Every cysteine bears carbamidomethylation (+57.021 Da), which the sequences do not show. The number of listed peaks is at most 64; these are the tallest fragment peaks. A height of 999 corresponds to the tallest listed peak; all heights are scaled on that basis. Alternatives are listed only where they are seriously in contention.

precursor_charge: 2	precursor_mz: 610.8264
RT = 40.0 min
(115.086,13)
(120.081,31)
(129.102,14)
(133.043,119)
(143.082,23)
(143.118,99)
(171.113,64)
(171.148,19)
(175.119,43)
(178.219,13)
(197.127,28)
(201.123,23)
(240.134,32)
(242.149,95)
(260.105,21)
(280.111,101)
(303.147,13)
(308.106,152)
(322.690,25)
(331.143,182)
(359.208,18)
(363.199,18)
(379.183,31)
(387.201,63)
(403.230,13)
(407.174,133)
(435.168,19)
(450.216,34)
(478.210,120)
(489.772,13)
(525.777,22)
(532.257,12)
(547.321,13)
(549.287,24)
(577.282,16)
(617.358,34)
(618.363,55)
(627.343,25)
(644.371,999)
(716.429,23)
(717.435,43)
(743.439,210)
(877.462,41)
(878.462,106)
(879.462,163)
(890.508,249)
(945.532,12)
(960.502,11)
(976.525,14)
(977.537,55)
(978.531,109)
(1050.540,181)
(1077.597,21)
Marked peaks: imm. F = 120.081 | imm. C(cam) = 133.043 | a2 = 143.118 | b2 = 171.113 | y1 = 175.119 | VP internal = 197.127 | VC internal = 260.105 | CF-CO internal = 280.111 | a3 = 303.147 | CF internal = 308.106 | y6++ = 322.690 | b3 = 331.143 | y3 = 363.199 | VCF internal = 407.174 | a4 = 450.216 | b4 = 478.210 | y9++ = 525.777 | y5 = 547.321 | a5 = 549.287 | b5 = 577.282 | y6-NH3 = 627.343 | y6 = 644.371 | y7 = 743.439 | y8 = 890.508 | y9 = 1050.540
Candidates, best first:
1. AVCFVPALTSR	99%
Mods: only the fixed ones
Error: -0.1 ppm
Share of listed intensity explained: 73%
Bonds covered: 7 of 10
Termini: one end was not made by the enzyme

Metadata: The sample: run type: standard; material: synthetic tryptic peptide pool. Spectra from Orbitrap Fusion ETD, fragmentation method HCD. Material: synthetic peptides.